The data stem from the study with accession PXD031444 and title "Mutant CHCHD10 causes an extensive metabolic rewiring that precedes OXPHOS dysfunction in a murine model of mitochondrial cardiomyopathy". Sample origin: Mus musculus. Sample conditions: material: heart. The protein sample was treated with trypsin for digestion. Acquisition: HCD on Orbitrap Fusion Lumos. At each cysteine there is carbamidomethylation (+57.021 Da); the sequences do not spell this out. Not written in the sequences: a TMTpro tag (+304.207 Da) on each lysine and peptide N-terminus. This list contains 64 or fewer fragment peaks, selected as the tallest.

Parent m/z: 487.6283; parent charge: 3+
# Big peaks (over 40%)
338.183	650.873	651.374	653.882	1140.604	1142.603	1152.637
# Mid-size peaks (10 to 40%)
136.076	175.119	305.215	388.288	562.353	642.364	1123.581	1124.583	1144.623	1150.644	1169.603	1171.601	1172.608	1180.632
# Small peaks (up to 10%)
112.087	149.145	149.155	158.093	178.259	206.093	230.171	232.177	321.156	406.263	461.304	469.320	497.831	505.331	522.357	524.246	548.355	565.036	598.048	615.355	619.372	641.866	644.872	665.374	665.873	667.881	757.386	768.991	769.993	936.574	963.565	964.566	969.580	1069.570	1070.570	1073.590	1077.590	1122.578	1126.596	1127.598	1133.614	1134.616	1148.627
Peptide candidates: {"TVKGEYR": "99%"}
PTMs: only the fixed ones
Chemical formula: C53[13C]14H111N13[15N]4O18
Matched intensity: 24%
Backbone bonds with an ion: 6 of 6
Source protein: Titin (Ttn, A2ASS6)
Position in protein: 33738-33744
Assigned peaks:
- 338.183: y2+
- 562.353: b5++
- 175.119: y1+
- 305.215: tag ion
- 136.076: immonium Y
- 406.263: b1+
- 321.156: y2-NH3+
- 497.831: b4++
- 158.093: y1-NH3+
- 469.320: b3++
- 505.331: b2+
- 524.246: y4+
- 112.087: immonium R-NH3
- 619.372: internal KGE